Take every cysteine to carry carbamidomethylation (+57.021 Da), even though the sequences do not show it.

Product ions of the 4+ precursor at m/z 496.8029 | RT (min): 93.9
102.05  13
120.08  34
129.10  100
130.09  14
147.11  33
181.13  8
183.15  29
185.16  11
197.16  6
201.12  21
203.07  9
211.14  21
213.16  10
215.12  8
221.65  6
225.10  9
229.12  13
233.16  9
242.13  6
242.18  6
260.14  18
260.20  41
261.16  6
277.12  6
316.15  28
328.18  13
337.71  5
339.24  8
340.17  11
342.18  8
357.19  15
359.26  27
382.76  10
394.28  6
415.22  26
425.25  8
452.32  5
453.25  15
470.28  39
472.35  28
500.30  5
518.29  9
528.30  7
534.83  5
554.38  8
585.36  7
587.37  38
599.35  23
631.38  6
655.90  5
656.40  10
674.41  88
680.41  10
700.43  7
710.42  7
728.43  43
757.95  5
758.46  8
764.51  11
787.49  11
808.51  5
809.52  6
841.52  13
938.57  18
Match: KMPLPLKLFEISDIVIK (0.99)
Molecular formula: C95H162N20O23S; Source protein: Phenylalanine--tRNA ligase beta subunit (FARSB, Q9NSD9); Residues: 467-483; Species: Homo sapiens
Fragment annotation:
147.11,y1
260.20,y2
359.26,y3
472.35,y4
587.37,y5
674.41,y6
337.71,y6^2+
787.49,y7
260.14,b2
357.19,b3
470.28,b4
680.41,b6
808.51,b7
534.83,b9^2+
599.35,b10^2+
655.90,b11^2+
129.10,y1-H2O
130.09,y1-NH3
242.18,y2-H2O
656.40,y6-H2O
700.43,y12-H2O^2+
242.13,b2-H2O
340.17,b3-NH3
453.25,b4-NH3
183.15,internal PL-CO
185.16,internal IV-CO
201.12,internal IS
203.07,internal SD
211.14,internal PL
213.16,internal IV
229.12,internal DI
233.16,internal LF-CO
261.16,internal LF
277.12,internal FE
316.15,internal ISD
339.24,internal PLK
342.18,internal MPL
415.22,internal SDIV
452.32,internal LPLK
518.29,internal KLFE
728.43,internal PLKLFE
102.05,E immonium
120.08,F immonium

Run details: The biological material was derived from Homo sapiens. The sample: extract: whole proteome; method: triplex SILAC (light/medium/heavy), basic reversed-phase fractionation, Q Exactive; silac mix: light lenalidomide 1 uM, medium lenalidomide 10 uM, heavy DMSO; fraction: 13. The peptides result from digestion with trypsin. The method of fragmentation was HCD.